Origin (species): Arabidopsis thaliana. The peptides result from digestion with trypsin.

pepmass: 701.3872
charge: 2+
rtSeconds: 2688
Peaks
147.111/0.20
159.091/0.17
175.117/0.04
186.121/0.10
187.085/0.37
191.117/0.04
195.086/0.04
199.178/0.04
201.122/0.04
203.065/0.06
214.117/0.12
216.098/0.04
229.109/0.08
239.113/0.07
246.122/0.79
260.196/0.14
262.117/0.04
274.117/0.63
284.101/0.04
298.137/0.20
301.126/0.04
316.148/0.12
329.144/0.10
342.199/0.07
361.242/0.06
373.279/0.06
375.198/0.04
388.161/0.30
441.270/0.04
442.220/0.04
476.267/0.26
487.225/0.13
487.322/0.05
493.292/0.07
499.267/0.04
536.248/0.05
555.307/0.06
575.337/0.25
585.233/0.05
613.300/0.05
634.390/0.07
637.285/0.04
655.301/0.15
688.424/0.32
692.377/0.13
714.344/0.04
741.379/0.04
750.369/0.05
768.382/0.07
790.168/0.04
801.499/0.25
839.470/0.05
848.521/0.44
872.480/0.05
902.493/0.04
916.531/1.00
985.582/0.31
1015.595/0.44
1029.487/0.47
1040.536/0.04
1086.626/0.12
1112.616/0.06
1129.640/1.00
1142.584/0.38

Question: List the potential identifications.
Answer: {"DSLTHTLFNLIK": 0.99}

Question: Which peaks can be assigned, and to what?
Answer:
y1 147.111
y2 260.196
y3 373.279
y4 487.322
y5 634.390
y7 848.521
y8 985.582
y8^2 493.292
y9 1086.626
b2 203.065
b3 316.148
b6 655.301
b7 768.382
b9 1029.487
b10 1142.584
b3-18 298.137
b5-18 536.248
b6-18 637.285
b7-18 750.369
precursor-18^2 692.377
int. LFN 375.198
int. HTLF 499.267

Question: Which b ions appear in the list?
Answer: b2, b3, b6, b7, b9 and b10.

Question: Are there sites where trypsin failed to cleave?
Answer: It has none.

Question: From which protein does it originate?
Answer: Uncharacterized protein T21H19_130 (T21H19_130, Q9LF07), residues 501 to 512; the same sequence is also encoded elsewhere (other genes: 4).

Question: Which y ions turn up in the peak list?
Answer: y1, y2, y3, y4, y5, y7, y8 and y9.